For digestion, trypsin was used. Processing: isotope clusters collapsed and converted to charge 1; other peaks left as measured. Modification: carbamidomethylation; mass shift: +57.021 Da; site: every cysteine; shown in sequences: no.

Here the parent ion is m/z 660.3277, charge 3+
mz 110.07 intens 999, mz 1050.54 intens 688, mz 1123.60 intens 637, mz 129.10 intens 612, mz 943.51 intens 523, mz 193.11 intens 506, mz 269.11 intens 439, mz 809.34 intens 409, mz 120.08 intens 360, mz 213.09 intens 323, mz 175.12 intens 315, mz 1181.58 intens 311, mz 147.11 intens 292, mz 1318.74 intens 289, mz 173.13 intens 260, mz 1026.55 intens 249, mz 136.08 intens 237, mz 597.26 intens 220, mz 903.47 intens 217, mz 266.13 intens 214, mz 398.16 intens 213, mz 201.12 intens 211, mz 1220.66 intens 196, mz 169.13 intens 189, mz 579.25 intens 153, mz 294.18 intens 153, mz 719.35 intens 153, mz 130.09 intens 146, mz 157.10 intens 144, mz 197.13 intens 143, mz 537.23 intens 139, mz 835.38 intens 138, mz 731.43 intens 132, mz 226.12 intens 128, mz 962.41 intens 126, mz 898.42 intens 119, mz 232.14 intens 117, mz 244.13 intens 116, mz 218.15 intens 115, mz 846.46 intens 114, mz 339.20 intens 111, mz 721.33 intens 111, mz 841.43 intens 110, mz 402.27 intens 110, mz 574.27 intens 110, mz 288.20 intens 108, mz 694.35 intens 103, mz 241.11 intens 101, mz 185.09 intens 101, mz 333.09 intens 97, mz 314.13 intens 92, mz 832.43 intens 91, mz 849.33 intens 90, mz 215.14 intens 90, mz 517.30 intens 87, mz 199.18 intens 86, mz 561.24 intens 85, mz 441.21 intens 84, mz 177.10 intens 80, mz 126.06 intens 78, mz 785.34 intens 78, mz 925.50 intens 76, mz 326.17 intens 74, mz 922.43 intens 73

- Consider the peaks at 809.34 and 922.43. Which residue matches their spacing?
  For a gap of 113.09, the match is leucine or isoleucine (L/I), with residue mass 113.08.

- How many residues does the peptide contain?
  18 residues.

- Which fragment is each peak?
  110.07	imm H
129.10	y1-H2O
130.09	y1-NH3
147.11	y1
201.12	y2-NH3
218.15	y2
266.13	b2
314.13	int TPD
326.17	int PDL
402.27	y4
517.30	y5
579.25	b5-H2O
597.26	b5
731.43	y7
809.34	b7
846.46	y8
922.43	b8
925.50	y9-H2O
943.51	y9

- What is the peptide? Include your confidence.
  HQETTPDLNPDTLDALAK
Posterior probability: 0.99

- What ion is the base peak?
  The ion at m/z 110.07 is imm H, corresponding to the immonium ion of histidine.